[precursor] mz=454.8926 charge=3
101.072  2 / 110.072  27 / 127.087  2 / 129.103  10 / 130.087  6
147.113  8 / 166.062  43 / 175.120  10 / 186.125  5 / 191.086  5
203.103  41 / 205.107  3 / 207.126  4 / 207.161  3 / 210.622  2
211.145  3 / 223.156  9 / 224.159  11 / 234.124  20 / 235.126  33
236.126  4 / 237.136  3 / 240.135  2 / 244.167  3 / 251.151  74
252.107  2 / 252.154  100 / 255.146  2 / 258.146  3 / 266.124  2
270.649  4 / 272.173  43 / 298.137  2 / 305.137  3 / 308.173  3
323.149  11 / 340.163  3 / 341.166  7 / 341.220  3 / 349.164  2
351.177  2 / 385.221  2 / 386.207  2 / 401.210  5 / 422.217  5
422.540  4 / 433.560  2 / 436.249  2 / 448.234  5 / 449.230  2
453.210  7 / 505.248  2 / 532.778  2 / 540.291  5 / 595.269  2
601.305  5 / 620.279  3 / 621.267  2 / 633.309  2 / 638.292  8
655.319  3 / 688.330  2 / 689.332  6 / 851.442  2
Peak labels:
- y1 +K, 147.113
- y4 +HQQ, 540.291
- y4²⁺, 270.649
- y5 +D, 655.319
- y10²⁺, 633.309
- y10³⁺, 422.540
- b3 +PHN, 349.164
- b4 +V, 448.234
- b5 +M(+15.99), 595.269
- b5²⁺, 298.137
- y1-H2O, 129.103
- y1-NH3, 130.087
- y2-NH3, 258.146
- y3-H2O, 385.221
- y3-NH3, 386.207
- y5-NH3, 638.292
- y7-CH4SO, 851.442
- a2, 207.126
- p-CH4SO³⁺, 433.560
- immonium Q, 101.072
- immonium H, 110.072
Top hit: PHNVM(+15.99)IDHQQK (0.90)
Modified residues: oxidation on M5
Elemental formula: C57H91N19O18S
Mass error: +3.6 ppm
Backbone bonds with an ion: 7 of 10
Protein's organism: Homo sapiens
Neutral mass: 1361.656 Da
Stretches of unproven order: H2-N3, H8-Q10

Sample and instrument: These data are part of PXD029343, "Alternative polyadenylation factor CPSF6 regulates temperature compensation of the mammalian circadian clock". The biological source of the sample is Homo sapiens. Protein cleavage by trypsin. Acquired on Q Exactive HF with HCD.